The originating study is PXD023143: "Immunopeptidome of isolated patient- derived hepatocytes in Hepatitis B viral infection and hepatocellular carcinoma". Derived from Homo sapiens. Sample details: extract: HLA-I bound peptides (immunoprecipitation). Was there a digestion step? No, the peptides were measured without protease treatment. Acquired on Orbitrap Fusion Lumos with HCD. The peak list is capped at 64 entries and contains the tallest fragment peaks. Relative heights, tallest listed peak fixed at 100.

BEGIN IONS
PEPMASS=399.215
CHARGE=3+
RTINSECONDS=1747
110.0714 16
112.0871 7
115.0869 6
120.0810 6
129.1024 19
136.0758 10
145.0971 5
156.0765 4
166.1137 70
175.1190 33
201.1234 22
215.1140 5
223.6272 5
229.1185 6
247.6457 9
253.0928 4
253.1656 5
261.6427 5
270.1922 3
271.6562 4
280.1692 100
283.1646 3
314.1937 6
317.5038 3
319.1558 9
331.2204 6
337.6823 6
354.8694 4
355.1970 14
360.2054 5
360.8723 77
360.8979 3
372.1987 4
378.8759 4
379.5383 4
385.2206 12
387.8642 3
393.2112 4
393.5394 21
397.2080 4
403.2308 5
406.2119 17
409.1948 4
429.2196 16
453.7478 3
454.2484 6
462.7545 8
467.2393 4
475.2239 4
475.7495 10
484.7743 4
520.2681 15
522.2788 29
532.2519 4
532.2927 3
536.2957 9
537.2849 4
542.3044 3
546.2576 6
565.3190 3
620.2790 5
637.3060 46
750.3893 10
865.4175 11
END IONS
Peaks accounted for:
Imm-H: 110.0714
Imm-R-NH3: 112.0871
y2 2+: 166.1137
y1: 175.1190
a2: 201.1234
y3-NH3 2+: 215.1140
y3 2+: 223.6272
b2: 229.1185
internal HD: 253.0928
b4 2+: 261.6427
internal LR: 270.1922
y4-NH3 2+: 271.6562
y4 2+: 280.1692
y2-NH3: 314.1937
b5 2+: 319.1558
y2: 331.2204
y5 2+: 337.6823
y8 3+: 360.8723
b3: 385.2206
precursor-H2O 3+: 393.2112
precursor-NH3 3+: 393.5394
y6-H2O 2+: 397.2080
y6 2+: 406.2119
internal RHD: 409.1948
y3-NH3: 429.2196
y7-NH3 2+: 475.7495
b4: 522.2788
y8-NH3 2+: 532.2927
y4-NH3: 542.3044
b5-NH3: 620.2790
b5: 637.3060
b6: 750.3893
b7: 865.4175
Match: DLRHDIDRR [99%]
Modified residues: none
Formula: C48H82N20O16
Bond coverage: 8 of 8
Source protein: Bcl-2-associated transcription factor 1 (BCLAF1, Q9NYF8)
Residues: 692-700
Protein's organism: Homo sapiens
Neutral mass: 1194.623 Da
Residues whose order the peaks leave open: none